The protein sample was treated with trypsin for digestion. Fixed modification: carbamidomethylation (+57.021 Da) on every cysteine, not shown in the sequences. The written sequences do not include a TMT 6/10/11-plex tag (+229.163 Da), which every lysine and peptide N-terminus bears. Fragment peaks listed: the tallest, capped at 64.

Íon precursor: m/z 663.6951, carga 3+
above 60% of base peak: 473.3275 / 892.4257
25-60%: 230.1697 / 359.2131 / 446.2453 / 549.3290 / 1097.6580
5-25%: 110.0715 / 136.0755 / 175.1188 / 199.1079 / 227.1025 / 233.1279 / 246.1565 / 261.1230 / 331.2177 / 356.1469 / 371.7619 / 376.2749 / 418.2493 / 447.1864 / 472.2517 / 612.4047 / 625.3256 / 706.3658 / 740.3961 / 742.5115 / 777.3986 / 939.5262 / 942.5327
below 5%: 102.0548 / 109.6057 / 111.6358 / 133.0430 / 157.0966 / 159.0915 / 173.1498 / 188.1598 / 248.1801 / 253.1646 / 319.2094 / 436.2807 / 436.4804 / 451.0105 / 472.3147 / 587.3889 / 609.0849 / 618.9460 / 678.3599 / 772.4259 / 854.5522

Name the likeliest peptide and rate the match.
ESPYADPEEIRPK
Certainty: confident

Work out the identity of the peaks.
102.0548 immonium E; 136.0755 immonium Y; 199.1079 internal PE-CO; 227.1025 internal PE; 230.1697 cleaved tag; 233.1279 internal PY-CO; 261.1230 internal PY; 331.2177 a1; 356.1469 internal PEE; 359.2131 b1; 371.7619 y4^2+; 376.2749 y1; 418.2493 a2; 436.2807 y5^2+; 446.2453 b2; 447.1864 internal PYAD; 473.3275 y2; 549.3290 y7^2+; 612.4047 y3-NH3; 706.3658 b4; 742.5115 y4; 772.4259 y11^2+; 777.3986 b5; 892.4257 b6; 1097.6580 y7

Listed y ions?
y1, y2, y4, y5, y7 and y11.

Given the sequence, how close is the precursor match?
+0.7 ppm, based on a calculated m/z of 663.6946.

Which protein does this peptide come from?
Tyrosine-protein kinase SYK (SYK, P43405), residues 349 to 361.